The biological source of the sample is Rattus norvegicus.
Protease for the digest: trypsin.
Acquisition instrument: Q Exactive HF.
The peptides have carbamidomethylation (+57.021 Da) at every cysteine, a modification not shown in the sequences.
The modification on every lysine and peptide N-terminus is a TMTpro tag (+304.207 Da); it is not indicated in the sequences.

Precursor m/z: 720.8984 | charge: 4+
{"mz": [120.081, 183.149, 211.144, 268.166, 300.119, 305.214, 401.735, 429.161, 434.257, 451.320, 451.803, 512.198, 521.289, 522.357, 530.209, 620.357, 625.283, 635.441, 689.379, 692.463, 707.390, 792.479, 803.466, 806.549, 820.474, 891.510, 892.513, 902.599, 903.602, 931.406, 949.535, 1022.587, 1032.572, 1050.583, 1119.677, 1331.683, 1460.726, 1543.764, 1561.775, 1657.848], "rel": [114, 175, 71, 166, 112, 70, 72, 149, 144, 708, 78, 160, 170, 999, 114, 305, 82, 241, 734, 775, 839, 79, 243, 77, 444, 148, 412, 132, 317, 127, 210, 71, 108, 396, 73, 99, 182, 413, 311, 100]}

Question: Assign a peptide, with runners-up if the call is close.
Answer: ESVSLAGTPSDETLATDPLGLAK, 99%

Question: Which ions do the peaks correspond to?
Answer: 522.357 -> y2, 707.390 -> b4, 692.463 -> y4, 689.379 -> b4-H2O, 451.320 -> y1, 820.474 -> b5, 620.357 -> b3, 635.441 -> y3, 183.149 -> int PL-CO, 521.289 -> b2, 268.166 -> int PLG, 429.161 -> int PSDE, 891.510 -> b6, 434.257 -> b1, 902.599 -> y6, 530.209 -> int PSDET, 300.119 -> int PSD, 792.479 -> a5, 451.803 -> y6^2, 211.144 -> int PL, 305.214 -> tag ion